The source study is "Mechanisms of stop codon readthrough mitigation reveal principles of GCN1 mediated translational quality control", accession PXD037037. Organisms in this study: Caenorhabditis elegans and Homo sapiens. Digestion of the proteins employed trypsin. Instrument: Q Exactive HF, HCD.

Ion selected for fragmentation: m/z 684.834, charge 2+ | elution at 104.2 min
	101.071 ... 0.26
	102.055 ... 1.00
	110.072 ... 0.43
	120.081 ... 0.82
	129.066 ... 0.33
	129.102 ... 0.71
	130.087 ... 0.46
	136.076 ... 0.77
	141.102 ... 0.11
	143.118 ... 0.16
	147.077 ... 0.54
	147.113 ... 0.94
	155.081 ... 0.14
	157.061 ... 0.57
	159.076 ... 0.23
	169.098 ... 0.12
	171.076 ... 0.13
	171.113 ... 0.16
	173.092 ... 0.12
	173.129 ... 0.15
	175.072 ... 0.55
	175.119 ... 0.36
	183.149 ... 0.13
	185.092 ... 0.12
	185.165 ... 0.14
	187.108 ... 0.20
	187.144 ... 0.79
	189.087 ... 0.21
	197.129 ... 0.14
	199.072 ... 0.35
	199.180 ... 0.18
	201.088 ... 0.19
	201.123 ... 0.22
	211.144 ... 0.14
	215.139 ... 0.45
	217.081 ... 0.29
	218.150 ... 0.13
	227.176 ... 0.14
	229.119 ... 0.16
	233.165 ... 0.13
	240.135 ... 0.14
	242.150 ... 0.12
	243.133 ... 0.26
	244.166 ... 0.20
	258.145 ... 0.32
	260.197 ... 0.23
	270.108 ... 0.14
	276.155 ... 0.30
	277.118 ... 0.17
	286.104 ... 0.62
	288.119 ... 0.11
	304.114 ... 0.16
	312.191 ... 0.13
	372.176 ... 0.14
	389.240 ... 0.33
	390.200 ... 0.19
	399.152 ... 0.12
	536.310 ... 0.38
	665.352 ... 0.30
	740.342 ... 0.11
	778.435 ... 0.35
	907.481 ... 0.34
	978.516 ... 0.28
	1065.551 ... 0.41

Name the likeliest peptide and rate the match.
SSESAELEFLEK
P(correct): 0.99

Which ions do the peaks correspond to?
147.113 y1, 276.155 y2, 389.240 y3, 536.310 y4, 665.352 y5, 778.435 y6, 907.481 y7, 978.516 y8, 1065.551 y9, 175.072 b2, 304.114 b3, 129.102 y1-H2O, 130.087 y1-NH3, 258.145 y2-H2O, 157.061 b2-H2O, 286.104 b3-H2O, 147.077 a2, 159.076 int. SA, 173.092 int. AE-CO, 189.087 int. SE-CO, 199.072 int. SE-H2O, 201.088 int. AE, 215.139 int. EL-CO, 217.081 int. SE, 243.133 int. EL, 270.108 int. ESA-H2O, 277.118 int. EF, 288.119 int. ESA, 372.176 int. ELE, 390.200 int. LEF, 102.055 imm. E, 120.081 imm. F